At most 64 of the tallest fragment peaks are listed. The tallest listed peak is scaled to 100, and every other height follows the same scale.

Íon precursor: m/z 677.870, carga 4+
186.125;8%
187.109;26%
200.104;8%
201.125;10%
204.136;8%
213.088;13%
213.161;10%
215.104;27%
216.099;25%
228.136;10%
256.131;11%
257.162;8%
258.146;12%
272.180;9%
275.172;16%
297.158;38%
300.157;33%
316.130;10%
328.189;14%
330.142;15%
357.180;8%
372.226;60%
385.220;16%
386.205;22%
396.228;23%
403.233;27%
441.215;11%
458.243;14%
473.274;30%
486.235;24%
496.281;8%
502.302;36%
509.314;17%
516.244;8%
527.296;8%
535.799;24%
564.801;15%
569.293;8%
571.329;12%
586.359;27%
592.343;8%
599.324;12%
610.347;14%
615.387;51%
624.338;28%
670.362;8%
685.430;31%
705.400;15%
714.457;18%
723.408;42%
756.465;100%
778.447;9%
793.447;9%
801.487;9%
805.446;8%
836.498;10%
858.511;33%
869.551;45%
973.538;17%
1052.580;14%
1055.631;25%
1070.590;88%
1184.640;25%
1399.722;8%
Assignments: 275.172 = y2 | 403.233 = y3 | 502.302 = y4 | 615.387 = y5 | 714.457 = y6 | 801.487 = y7 | 858.511 = y8 | 973.538 = y9 | 1070.590 = y10 | 535.799 = y10 2+ | 1184.640 = y11 | 1399.722 = y13 | 215.104 = b2 | 328.189 = b3 | 496.281 = b5 | 624.338 = b6 | 723.408 = b7 | 836.498 = b8 | 257.162 = y2-H2O | 258.146 = y2-NH3 | 385.220 = y3-H2O | 386.205 = y3-NH3 | 1052.580 = y10-H2O | 705.400 = b7-H2O | 187.109 = a2 | 200.104 = internal AQ | 213.088 = internal PD | 213.161 = internal VL | 216.099 = internal SQ | 228.136 = internal QV | 297.158 = internal PAQ | 330.142 = internal SQN | 396.228 = internal PAQV | 509.314 = internal PAQVL | 569.293 = internal PDGSVL
Assignment: VDLPAQVLTSVSVSQNPDGSVLVQQK
Estimated confidence: 0.99
Calculated mass: 2707.4392 Da; Matched intensity: 57%; Bonds covered: 17 of 25; Protein's organism: Equus caballus; Neutral mass: 2707.451 Da

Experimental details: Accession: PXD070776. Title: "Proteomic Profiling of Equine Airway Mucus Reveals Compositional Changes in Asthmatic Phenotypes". Sample source (organism): Equus caballus. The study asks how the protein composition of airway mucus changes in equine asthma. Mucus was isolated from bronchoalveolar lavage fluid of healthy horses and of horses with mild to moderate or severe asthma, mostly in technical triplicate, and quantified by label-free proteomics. Conditions of this sample: material: airway mucus from bronchoalveolar lavage fluid; extract: Alcian Blue precipitated mucus pellet, FASP tryptic digest. The digestion used trypsin. Data were collected with HCD fragmentation on Q Exactive HF.